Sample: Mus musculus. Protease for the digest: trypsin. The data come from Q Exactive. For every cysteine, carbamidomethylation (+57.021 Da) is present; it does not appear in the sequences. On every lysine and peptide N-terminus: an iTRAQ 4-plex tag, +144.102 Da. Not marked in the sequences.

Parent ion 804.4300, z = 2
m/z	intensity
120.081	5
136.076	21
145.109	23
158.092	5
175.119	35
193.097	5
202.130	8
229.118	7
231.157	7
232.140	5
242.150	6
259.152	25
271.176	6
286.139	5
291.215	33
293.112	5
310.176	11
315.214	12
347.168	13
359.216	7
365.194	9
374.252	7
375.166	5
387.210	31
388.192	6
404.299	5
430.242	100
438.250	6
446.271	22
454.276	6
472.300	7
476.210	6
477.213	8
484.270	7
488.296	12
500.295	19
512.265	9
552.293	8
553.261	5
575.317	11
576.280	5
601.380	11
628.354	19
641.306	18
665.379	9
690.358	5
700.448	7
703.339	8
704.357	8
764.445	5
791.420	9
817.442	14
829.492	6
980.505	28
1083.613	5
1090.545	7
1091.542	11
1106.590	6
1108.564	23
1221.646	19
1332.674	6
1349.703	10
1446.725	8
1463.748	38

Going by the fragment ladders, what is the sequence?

Precursor m/z 804.4300 at 2+ works out to 1606.845 Da neutral mass.

For the y series, read from the C-terminus and start from water plus a proton (19.018):
y1 175.119: +156.101 = R
y ion 446.271: +271.152 = a gap that this step does not resolve
y ion 575.317: +129.046 = E
y ion 704.357: +129.040 = E
y ion 817.442: +113.085 = L/I
y ion 980.505: +163.063 = Y
y ion 1108.564: +128.059 = Q
y ion 1221.646: +113.082 = L/I
y ion 1349.703: +128.057 = Q
Between the last y ion and the whole peptide (MH+): 258.15 = N with the terminal +144.10

b ions read from the N-terminal end; the starting point is a proton (1.007):
b1 259.152: +258.145 = N with the terminal +144.10
b2 387.210: +128.058 = Q
b3 500.295: +113.085 = L/I
b4 628.354: +128.059 = Q
b5 791.420: +163.066 = Y

Sequence with mass gaps: NQLQYLEE{271.152}R. Leu and Ile weigh the same, so both are written L.

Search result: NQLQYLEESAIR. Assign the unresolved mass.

271.152 Da is SAI, whose residues add up to 271.153.
Whole peptide: calculated 1606.844 Da, measured 1606.845.

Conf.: 99%
Interpreted peaks: {"175.119": "y_1", "387.210": "b_2", "980.505": "y_8", "259.152": "b_1", "145.109": "tag ion", "1108.564": "y_9", "446.271": "y_4", "136.076": "immonium Y", "1221.646": "y_10", "500.295": "b_3", "628.354": "b_4", "817.442": "y_7", "575.317": "y_5", "1091.542": "y_9-NH3", "1349.703": "y_11", "791.420": "b_5", "704.357": "y_6", "472.300": "a_3", "359.216": "a_2", "1090.545": "y_9-H2O", "231.157": "a_1", "271.176": "y_2-NH3", "1332.674": "y_11-NH3", "242.150": "int QL", "158.092": "y_1-NH3"}